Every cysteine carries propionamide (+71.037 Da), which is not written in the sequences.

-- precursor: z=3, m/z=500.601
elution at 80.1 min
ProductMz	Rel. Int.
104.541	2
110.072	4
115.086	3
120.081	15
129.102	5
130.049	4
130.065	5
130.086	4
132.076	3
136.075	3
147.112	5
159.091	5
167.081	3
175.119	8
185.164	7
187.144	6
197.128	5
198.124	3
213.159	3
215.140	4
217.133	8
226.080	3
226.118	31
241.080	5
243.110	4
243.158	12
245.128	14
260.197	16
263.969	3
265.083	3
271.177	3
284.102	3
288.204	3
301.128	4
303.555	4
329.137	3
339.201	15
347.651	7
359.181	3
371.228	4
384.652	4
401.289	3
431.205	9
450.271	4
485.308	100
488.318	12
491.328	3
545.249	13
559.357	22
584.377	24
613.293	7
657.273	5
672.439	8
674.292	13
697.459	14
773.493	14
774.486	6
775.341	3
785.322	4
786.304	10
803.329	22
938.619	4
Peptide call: PFWNEEIVPQIK, confident, 99%
Share of listed intensity explained: 68% | Backbone bonds with an ion: 9 of 11 | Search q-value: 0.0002 | Protein: Phosphoglycerate mutase 1 (PGAM1, Q3SZ62) | Protein's organism: Bos taurus | Precursor neutral mass: 1498.781 Da | Order not shown by the fragments: P1-F2, P9-Q10
Peak labels: 147.112 is y1, 260.197 is y2, 485.308 is y4, 243.158 is y4^2, 584.377 is y5, 697.459 is y6, 245.128 is b2, 431.205 is b3, 545.249 is b4, 674.292 is b5, 803.329 is b6, 129.102 is y1-H2O, 130.086 is y1-NH3, 371.228 is y3-NH3, 657.273 is b5-NH3, 785.322 is b6-H2O, 786.304 is b6-NH3, 217.133 is a2, 775.341 is a6, 185.164 is internal IV-CO, 197.128 is internal VP, 198.124 is internal PQ-CO, 213.159 is internal IV, 226.118 is internal PQ, 301.128 is internal WN, 339.201 is internal PQI, 120.081 is immonium F, 159.091 is immonium W

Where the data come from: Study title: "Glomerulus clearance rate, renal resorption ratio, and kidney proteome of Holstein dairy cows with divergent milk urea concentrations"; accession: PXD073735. The sample is from Bos taurus. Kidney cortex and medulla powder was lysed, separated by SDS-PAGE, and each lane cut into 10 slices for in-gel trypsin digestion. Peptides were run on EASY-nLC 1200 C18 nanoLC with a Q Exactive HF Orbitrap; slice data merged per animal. Experimental condition: strain: German Holstein; material: kidney cortex and medulla; medium: total mixed ration, 15% crude protein. The enzyme used for digestion was trypsin. Spectra were acquired on Q Exactive HF.